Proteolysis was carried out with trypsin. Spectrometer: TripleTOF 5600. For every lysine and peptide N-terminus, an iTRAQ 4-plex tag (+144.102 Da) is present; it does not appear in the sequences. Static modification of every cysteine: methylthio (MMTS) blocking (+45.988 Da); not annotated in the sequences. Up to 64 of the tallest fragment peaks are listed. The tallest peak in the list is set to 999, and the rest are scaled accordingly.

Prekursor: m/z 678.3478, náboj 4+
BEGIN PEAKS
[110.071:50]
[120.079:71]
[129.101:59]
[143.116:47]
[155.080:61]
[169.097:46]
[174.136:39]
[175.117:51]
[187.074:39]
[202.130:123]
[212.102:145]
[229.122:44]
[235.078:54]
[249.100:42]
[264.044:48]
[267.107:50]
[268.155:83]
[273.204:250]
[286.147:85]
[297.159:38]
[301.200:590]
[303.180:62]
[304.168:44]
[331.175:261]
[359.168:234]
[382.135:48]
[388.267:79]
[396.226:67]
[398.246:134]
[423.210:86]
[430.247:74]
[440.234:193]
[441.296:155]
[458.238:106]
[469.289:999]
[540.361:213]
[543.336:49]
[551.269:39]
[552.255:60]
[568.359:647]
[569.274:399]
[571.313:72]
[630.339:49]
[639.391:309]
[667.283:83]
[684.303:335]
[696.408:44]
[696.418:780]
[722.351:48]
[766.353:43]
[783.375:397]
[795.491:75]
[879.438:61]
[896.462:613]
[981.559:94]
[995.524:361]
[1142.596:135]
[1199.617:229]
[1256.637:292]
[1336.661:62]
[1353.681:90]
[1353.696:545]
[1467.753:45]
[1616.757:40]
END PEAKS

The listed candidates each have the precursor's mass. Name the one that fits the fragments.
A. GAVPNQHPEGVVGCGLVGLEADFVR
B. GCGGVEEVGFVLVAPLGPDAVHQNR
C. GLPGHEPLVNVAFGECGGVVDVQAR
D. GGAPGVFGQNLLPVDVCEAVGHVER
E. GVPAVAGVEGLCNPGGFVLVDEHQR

Answer: E

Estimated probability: 0.99
Peak annotations: 110.071: immonium H | 120.079: immonium F | 155.080: internal PG | 169.097: internal PA | 174.136: a1 | 175.117: y1 | 202.130: b1 | 212.102: internal NP | 249.100: internal EH-H2O | 267.107: internal EH | 273.204: a2 | 286.147: y2-NH3 | 301.200: b2 | 303.180: y2 | 304.168: internal GFV | 382.135: internal DEH | 396.226: internal PAVAG | 398.246: b3 | 423.210: y3-NH3 | 440.234: y3 | 441.296: a4 | 458.238: internal PGGFV | 469.289: b4 | 540.361: a5 | 551.269: y4-H2O | 552.255: y4-NH3 | 568.359: b5 | 569.274: y4 | 639.391: b6 | 667.283: y5-NH3 | 684.303: y5 | 696.418: b7 | 766.353: y6-NH3 | 783.375: y6 | 795.491: b8 | 879.438: y7-NH3 | 896.462: y7 | 981.559: b10 | 995.524: y8 | 1142.596: y9 | 1199.617: y10 | 1256.637: y11 | 1336.661: y12-NH3 | 1353.696: y12 | 1467.753: y13 | 1616.757: y14